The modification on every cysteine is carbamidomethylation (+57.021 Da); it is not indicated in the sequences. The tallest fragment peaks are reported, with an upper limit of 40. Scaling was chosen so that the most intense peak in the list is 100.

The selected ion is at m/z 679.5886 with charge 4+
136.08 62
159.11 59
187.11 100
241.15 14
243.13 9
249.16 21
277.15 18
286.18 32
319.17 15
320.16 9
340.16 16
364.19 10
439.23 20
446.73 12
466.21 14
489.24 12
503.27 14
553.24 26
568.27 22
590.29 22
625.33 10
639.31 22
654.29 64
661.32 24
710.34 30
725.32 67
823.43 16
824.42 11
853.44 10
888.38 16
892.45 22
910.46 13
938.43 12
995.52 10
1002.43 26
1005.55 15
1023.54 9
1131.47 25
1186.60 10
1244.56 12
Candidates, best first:
* SVVPGGGAVEAALSIYLENYATSM[Oxidation]GSR, secure
PTMs: oxidation on M24
Chemical formula: C117H187N31O41S
Precursor error: +1.2 ppm
Intensity explained: 76%
From protein: T-complex protein 1 subunit alpha (TCP1, P17987)
Residues: 407-433
Organism: Homo sapiens
Observed mass: 2714.325 Da
Residues whose order the peaks leave open: S1-V2, P4-A8, V9-E10, L13-Y16, G25-R27
Fragment annotation:
319.17  y3 +GSR
466.21  y4 +M[Oxidation]
553.24  y5 +S
654.29  y6 +T
725.32  y7 +A
888.38  y8 +Y
1002.43  y9 +N
1131.47  y10 +E
1244.56  y11 +L
187.11  b2 +SV
286.18  b3 +V
625.33  b8
853.44  b10 +VE
995.52  b12 +AA
489.24  y5-CH4SO
590.29  y6-CH4SO
661.32  y7-CH4SO
938.43  y9-CH4SO
159.11  a2
243.13  int LE
249.16  int IY-CO
277.15  int IY
340.16  int PGGGA
364.19  int SIY
439.23  int PGGGAV
136.08  immonium Y

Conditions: The biological source of the sample is Homo sapiens. Cleaved with trypsin. Note that fragmentation was by HCD.